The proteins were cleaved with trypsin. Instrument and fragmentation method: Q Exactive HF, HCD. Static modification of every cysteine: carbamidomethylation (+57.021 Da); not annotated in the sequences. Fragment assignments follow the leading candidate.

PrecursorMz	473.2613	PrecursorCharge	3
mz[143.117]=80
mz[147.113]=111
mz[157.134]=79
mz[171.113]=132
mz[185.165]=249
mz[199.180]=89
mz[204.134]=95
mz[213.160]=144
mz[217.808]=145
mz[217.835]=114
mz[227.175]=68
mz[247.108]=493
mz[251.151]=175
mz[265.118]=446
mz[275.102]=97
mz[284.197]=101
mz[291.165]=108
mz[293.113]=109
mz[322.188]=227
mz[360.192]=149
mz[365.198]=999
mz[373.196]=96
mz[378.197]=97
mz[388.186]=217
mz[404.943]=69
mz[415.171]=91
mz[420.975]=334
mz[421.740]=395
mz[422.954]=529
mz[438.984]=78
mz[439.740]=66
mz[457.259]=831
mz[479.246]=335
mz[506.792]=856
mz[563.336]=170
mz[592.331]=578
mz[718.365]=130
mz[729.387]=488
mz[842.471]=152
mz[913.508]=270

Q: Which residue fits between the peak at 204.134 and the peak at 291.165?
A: The match is serine (S): gap 87.031, residue mass 87.032.

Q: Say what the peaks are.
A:
* 143.117 = int. VA-CO
* 147.113 = y(1)
* 171.113 = int. VA
* 185.165 = int. IV-CO
* 204.134 = y(2)
* 213.160 = int. IV
* 251.151 = int. LH
* 265.118 = a(2)
* 275.102 = b(2)-H2O
* 284.197 = int. IVA
* 291.165 = y(3)
* 293.113 = b(2)
* 322.188 = int. ALH
* 365.198 = y(7)²⁺
* 378.197 = y(4)
* 388.186 = b(3)-H2O
* 421.740 = y(8)²⁺
* 457.259 = y(9)²⁺
* 479.246 = y(5)
* 506.792 = y(10)²⁺
* 563.336 = y(11)²⁺
* 592.331 = y(6)
* 729.387 = y(7)
* 842.471 = y(8)
* 913.508 = y(9)

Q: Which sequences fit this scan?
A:
1. EYIVALHLTSSGK (confidence 99%)

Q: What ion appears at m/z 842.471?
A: mz=842.471; ion=y(8); description=the last 8 residues (LHLTSSGK), charge 1+

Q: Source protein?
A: Recoverin a (rcvrna, Q4V8S2), residues 85 to 97; number of other genes with the same peptide: 1.